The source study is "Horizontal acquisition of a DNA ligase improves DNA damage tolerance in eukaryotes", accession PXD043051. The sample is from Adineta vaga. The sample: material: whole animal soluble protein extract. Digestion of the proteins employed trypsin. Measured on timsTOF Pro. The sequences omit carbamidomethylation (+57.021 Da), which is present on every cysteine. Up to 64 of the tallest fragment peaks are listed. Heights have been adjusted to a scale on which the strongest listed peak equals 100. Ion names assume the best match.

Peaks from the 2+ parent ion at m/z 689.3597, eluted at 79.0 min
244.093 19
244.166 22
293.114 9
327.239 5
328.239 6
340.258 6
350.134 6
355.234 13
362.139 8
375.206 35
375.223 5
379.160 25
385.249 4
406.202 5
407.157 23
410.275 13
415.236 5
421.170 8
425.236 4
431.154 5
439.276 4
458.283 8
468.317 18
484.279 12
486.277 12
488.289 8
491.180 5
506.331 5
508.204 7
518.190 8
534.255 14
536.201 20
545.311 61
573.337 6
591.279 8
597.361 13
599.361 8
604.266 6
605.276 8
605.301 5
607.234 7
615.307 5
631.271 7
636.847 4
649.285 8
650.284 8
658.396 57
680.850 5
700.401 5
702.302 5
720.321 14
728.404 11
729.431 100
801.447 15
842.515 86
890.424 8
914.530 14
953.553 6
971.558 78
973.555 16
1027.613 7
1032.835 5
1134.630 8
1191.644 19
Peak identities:
- b(3), 244.093
- y(2), 244.166
- int. YE, 293.114
- int. GYE, 350.134
- int. IALG, 355.234
- y(3), 375.206
- a(4), 379.160
- b(4), 407.157
- int. LGLM, 415.236
- int. AGYE, 421.170
- y(9)^2, 486.277
- y(4), 488.289
- a(5), 508.204
- b(5)-18, 518.190
- b(5), 536.201
- y(5), 545.311
- b(6)-18, 631.271
- b(6), 649.285
- y(6), 658.396
- prec-17^2, 680.850
- b(7)-18, 702.302
- b(7), 720.321
- y(7), 729.431
- y(8), 842.515
- b(9), 890.424
- y(9)-18, 953.553
- y(9), 971.558
- y(10), 1134.630
- y(11), 1191.644
First choice: DAGYEIALGLMPK (0.99)
Molecular formula: C62H100N14O19S
Monoisotopic mass: 1376.7010 Da
Share of listed intensity explained: 71%
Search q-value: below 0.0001
Observed mass: 1376.705 Da
Residues the ladder does not order: D1-A2, P12-K13